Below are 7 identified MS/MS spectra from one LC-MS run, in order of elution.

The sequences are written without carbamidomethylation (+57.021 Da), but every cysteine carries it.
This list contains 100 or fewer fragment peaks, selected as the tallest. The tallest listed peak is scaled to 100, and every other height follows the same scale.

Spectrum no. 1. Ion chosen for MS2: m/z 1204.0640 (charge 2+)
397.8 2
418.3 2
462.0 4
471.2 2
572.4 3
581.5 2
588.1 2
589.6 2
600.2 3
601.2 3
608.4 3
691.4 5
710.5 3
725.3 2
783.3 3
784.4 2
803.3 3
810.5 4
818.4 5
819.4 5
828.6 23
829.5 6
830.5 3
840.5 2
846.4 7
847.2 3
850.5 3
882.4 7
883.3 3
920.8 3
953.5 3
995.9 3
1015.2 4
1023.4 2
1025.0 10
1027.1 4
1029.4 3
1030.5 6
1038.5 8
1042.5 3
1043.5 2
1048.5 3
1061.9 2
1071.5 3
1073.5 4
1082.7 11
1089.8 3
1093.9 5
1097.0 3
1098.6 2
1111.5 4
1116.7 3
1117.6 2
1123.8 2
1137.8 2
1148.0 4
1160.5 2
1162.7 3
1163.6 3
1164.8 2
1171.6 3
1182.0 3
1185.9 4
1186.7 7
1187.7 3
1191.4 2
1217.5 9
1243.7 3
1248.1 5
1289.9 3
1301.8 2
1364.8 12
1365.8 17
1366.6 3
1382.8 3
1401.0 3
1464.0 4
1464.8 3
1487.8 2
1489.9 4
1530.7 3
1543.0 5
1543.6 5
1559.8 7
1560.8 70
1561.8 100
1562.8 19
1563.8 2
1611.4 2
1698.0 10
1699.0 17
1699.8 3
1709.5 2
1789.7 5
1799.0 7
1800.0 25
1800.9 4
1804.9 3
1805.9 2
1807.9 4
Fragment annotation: 1560.8 (y14+), 828.6 (b7-H2O+), 1364.8 (y12+), 1698.0 (y15+), 1217.5 (y11+), 1038.5 (y18++), 846.4 (b7+), 1799.0 (y16+), 882.4 (y8+), 829.5 (b7-H2O+ iso1), 691.4 (b6-H2O+), 1042.5 (b9+), 608.4 (b5+), 883.3 (y8+ iso1), 1043.5 (b9+ iso1), 1098.6 (y10-H2O+)
First choice: TTEYLTHPVFTSFGSETAMMR selected as M+1 (very strong)
Mods: none | Monoisotopic mass: 2405.1032 Da | From protein: Glycine dehydrogenase (decarboxylating) (gcvP, A0A9X5LVM4)

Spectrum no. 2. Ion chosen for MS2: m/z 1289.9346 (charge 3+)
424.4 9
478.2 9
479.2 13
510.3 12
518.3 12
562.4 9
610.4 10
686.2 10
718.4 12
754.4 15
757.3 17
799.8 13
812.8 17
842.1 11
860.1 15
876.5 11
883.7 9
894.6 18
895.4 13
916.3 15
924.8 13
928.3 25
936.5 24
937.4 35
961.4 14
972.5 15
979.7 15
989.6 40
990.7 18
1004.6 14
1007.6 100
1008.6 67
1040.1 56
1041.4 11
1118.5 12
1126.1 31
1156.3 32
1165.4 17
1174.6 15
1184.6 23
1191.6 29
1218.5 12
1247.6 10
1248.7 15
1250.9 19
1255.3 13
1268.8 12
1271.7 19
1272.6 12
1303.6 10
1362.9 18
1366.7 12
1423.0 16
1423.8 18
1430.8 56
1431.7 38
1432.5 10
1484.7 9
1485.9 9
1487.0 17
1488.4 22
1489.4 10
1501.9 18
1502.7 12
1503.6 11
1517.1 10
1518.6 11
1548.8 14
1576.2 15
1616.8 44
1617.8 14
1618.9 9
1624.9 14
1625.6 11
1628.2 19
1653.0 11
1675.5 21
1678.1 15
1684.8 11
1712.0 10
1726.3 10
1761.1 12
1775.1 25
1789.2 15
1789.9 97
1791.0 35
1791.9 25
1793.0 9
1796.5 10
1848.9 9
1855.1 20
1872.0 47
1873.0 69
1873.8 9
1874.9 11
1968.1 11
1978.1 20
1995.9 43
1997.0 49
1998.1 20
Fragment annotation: 1007.6 (b10+), 1008.6 (b10+ iso1), 1430.8 (y25++ or b13+), 1997.0 (b18+ iso1), 1872.0 (y17+), 1616.8 (b15+), 1995.9 (b18+), 989.6 (y9+), 1126.1 (y20++), 936.5 (y17++), 1675.5 (b30++), 894.6 (b9+), 990.7 (y9+ iso1), 1501.9 (b14+), 757.3 (b8+), 1174.6 (y21-H2O++ or b32+++), 1617.8 (b15+ iso1), 895.4 (b9+ iso1), 1118.5 (y10+), 1502.7 (b14+ iso1), 1761.1 (b32++), 518.3 (y5+), 718.4 (y7+), 876.5 (b9-H2O+), 1247.6 (y11+), 1848.9 (b17+)
First choice: GGLFHTSGHLPYYADTMFPPMLADEERDAEGNVTK selected as M+1 (very strong)
Mods: none | Monoisotopic mass: 3865.7716 Da | From protein: Threonine--tRNA ligase (thrS, A0A9X5LV16)

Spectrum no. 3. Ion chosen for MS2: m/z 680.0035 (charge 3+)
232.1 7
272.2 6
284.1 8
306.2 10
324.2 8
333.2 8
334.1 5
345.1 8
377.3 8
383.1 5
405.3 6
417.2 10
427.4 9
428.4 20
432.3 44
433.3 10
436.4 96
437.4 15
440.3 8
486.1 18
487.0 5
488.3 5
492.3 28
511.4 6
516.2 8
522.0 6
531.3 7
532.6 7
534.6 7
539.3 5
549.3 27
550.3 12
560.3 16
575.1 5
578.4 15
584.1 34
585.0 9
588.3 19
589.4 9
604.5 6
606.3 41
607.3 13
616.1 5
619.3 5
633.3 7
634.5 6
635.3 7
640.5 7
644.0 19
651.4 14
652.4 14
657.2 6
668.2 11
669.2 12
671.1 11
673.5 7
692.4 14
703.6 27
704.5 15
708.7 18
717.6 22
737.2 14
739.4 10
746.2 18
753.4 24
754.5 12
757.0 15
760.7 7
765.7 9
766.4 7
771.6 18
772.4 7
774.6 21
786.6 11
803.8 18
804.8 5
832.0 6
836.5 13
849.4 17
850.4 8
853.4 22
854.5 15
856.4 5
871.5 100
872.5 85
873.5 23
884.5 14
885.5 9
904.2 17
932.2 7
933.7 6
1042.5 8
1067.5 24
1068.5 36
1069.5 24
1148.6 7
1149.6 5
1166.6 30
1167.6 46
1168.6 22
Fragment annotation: 871.5 (y9+), 436.4 (y9++), 432.3 (y4+), 584.1 (b11++), 1166.6 (b11+), 492.3 (a5+), 703.6 (y7+), 1067.5 (b10+), 774.6 (y8+), 588.3 (y6+), 486.1 (y10++), 849.4 (b8-H2O+), 704.5 (y7+ iso1), 651.4 (b6+), 433.3 (y4+ iso1), 589.4 (y6+ iso1), 333.2 (y3+), 850.4 (b8-H2O+ iso1), 1148.6 (b11-H2O+), 232.1 (y2+), 766.4 (b7+), 1149.6 (b11-H2O+ iso1)
First choice: TTLFGMDTAEVPADGVVTGR selected as M+1 (very strong)
Mods: none | Monoisotopic mass: 2035.9885 Da | From protein: Methylmalonyl-CoA carboxyltransferase (H641_04588, U1EZ43)

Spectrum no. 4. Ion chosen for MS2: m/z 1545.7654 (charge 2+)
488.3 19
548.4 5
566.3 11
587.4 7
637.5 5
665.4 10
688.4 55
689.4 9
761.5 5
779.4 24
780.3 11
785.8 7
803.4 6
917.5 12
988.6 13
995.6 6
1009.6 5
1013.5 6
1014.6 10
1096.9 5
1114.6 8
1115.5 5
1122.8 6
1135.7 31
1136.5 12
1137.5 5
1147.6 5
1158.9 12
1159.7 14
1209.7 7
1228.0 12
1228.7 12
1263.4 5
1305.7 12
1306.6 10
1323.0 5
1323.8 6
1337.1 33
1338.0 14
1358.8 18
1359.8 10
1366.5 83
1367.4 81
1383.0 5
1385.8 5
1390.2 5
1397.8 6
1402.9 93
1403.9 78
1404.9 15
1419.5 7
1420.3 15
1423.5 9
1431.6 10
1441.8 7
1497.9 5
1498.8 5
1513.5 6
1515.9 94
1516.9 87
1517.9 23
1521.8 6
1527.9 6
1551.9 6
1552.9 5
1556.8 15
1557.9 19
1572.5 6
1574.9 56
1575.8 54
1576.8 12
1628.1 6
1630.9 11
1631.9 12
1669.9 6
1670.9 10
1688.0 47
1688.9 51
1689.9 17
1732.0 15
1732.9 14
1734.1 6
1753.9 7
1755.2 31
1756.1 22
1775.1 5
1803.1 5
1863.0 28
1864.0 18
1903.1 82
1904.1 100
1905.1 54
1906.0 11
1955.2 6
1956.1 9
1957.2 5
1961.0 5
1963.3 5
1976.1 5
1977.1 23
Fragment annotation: 1515.9 (y15+), 1402.9 (y14+), 1516.9 (y15+ iso1), 1403.9 (y14+ iso1), 1574.9 (b14+), 688.4 (y6+), 1575.8 (b14+ iso1), 1688.9 (b15+ iso1), 1688.0 (b15+), 1135.7 (y11+), 1863.0 (y18+), 779.4 (b7+), 1557.9 (b14-NH3+), 488.3 (y4+), 1864.0 (y18+ iso1), 1358.8 (b12+), 1556.8 (b14-H2O+), 1732.0 (y17+), 1732.9 (y17+ iso1), 988.6 (y10+), 1136.5 (y11+ iso1), 917.5 (y9+), 1305.7 (y13+), 1631.9 (y16+ iso1), 1630.9 (y16+), 780.3 (b7+ iso1), 566.3 (b5+), 1359.8 (b12+ iso1), 1306.6 (y13+ iso1), 665.4 (b6+), 1670.9 (b15-NH3+), 1956.1 (b18+ iso1), 689.4 (y6+ iso1), 1114.6 (b10+), 1419.5 (y27++), 587.4 (y5+), 1209.7 (b11-H2O+), 1441.8 (b13-H2O+), 1013.5 (b9+), 1669.9 (b15-H2O+), 1955.2 (b18+), 995.6 (b9-H2O+), 803.4 (y7+), 1976.1 (y19+), 1385.8 (y14-NH3+), 1498.8 (y15-NH3+), 1115.5 (b10+ iso1), 761.5 (b7-H2O+), 548.4 (b5-H2O+), 637.5 (a6+), 1497.9 (y15-H2O+)
First choice: HDVVDVNPHTLMTDIPGIFAGGDTVPSER selected as M+1 (very strong)
Mods: none | Monoisotopic mass: 3088.4924 Da

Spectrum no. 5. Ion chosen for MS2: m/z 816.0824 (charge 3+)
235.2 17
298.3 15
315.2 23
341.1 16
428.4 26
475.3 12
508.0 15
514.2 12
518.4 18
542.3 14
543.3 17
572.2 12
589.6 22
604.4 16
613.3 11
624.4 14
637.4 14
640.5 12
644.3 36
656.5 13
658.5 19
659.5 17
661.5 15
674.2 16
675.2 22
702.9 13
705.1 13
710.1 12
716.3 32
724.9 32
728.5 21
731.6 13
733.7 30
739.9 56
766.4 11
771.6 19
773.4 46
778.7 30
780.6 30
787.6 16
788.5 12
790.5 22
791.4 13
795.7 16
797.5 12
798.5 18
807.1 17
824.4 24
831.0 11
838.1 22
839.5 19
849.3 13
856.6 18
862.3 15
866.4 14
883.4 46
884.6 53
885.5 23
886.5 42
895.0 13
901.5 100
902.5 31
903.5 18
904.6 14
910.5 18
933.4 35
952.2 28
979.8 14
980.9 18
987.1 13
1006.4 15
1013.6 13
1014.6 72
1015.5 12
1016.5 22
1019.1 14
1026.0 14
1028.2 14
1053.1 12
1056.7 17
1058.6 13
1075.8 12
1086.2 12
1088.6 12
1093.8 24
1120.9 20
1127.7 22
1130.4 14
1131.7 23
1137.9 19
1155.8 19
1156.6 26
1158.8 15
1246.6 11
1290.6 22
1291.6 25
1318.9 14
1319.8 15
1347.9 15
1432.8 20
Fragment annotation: 901.5 (y8+), 1014.6 (y9+), 739.9 (y19+++), 773.4 (y7+), 886.5 (b7+), 644.3 (y6+), 716.3 (b12++), 902.5 (y8+ iso1), 780.6 (y14++), 952.2 (y17++ or b16++), 428.4 (y4+), 1127.7 (y10+), 838.1 (y15++), 771.6 (b6+ or y14-H2O++), 1155.8 (b10+), 543.3 (y5+ or b4+), 1056.7 (b9+), 341.1 (y3+), 508.0 (y9++), 1318.9 (b11+), 1053.1 (b18++), 1015.5 (y9+ iso1)
First choice: IDWKDLDLGVYLLQETDSHGK selected as M+1 (very strong)
Mods: none | Monoisotopic mass: 2444.2224 Da | From protein: Uncharacterized protein (L860_00850, A0A9X5LUT5)

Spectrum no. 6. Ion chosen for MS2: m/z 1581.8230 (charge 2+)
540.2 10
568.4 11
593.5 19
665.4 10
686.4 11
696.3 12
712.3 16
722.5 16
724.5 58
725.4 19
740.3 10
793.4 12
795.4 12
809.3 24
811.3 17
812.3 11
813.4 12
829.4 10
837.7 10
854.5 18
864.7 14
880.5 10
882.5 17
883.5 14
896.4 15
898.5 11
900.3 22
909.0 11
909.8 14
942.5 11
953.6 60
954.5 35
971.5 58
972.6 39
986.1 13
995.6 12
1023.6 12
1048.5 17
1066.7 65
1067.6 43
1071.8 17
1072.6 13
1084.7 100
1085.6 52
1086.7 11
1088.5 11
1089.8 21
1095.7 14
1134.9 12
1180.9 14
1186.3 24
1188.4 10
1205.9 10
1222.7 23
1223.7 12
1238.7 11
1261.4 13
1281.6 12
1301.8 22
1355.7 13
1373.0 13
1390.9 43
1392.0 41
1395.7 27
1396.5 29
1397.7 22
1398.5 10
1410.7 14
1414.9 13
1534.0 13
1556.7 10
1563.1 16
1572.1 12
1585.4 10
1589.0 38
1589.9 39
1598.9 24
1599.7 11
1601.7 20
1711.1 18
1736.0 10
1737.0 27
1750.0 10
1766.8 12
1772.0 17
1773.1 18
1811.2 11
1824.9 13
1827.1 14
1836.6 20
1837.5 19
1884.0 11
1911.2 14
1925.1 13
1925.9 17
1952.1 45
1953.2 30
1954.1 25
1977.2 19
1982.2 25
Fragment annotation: 1084.7 (b12+), 1066.7 (b12-H2O+), 953.6 (b11-H2O+), 971.5 (b11+), 724.5 (y7+), 1085.6 (b12+ iso1), 1390.9 (y14+), 1067.6 (b12-H2O+ iso1), 1392.0 (y14+ iso1), 972.6 (b11+ iso1), 1589.9 (y16+ iso1), 1589.0 (y16+), 954.5 (b11-H2O+ iso1), 1222.7 (y12+), 900.3 (b10+), 725.4 (y7+ iso1), 1773.1 (b19+ iso1), 882.5 (b10-H2O+), 1772.0 (b19+), 1223.7 (y12+ iso1), 1023.6 (y10+), 568.4 (y5+ or b6-H2O+), 1238.7 (b14+), 1736.0 (y17+), 740.3 (b8-H2O+), 837.7 (y8+), 829.4 (b9+)
First choice: TAVAWGTAAAALPGSTM(+15.99)PTPAQADAIGVSLVHL selected as M+1 (strong); else TAVAWGTAAAALPGSTM(+15.99)PTPAQ(+0.98)ADAIGVSLVHL (very weak)
A deamidated peptide is hard to tell from a heavier isotope of the unmodified one.
Mods: oxidation on M17 | Monoisotopic mass: 3160.6227 Da

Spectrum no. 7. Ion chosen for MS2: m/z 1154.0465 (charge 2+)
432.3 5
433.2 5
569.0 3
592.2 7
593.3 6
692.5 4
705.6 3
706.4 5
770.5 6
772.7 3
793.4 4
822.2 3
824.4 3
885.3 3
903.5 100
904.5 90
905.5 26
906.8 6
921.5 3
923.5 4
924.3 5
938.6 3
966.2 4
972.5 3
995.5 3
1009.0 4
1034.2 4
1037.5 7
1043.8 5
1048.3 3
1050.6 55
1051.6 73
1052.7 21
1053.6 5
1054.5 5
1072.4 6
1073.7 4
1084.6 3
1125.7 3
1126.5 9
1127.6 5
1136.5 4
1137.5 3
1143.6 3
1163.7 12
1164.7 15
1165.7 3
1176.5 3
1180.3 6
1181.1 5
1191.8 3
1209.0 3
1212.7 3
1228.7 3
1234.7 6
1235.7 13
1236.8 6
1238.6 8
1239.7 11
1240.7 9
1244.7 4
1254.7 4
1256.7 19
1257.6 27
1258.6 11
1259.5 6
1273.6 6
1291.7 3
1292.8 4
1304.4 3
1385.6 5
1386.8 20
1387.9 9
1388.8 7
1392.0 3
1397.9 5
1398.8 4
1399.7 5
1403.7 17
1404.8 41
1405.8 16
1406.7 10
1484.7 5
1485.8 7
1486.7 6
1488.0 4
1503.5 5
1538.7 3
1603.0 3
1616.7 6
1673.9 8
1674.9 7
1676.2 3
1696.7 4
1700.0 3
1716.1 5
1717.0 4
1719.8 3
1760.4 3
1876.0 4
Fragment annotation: 903.5 (y8+), 1050.6 (y9+), 1386.8 (b13-NH3+), 1256.7 (b12+), 1403.7 (b13+), 1163.7 (y10+), 1239.7 (b12-NH3+), 1240.7 (b12-NH3+ iso1), 1387.9 (b13-NH3+ iso1), 1126.5 (b11-NH3+), 1238.6 (b12-H2O+), 592.2 (y5+), 1234.7 (y11+), 1072.4 (b10+), 1484.7 (y13+), 1127.6 (b11-NH3+ iso1), 1228.7 (a12+), 1143.6 (b11+)
First choice: VNFAAMGMSYALFPTLCAGER selected as M+1 (strong)
Mods: only the fixed ones | Monoisotopic mass: 2305.0694 Da | From protein: Glycosyltransferase family 1 protein (L860_04240, A0A9X5LUZ8)

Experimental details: Species: Cutibacterium granulosum DSM 20700. Proteins were cut into peptides with trypsin. Instrument: Orbitrap Fusion Lumos; fragmentation: CID. Fragments were measured at unit resolution, so match them within 0.5 m/z.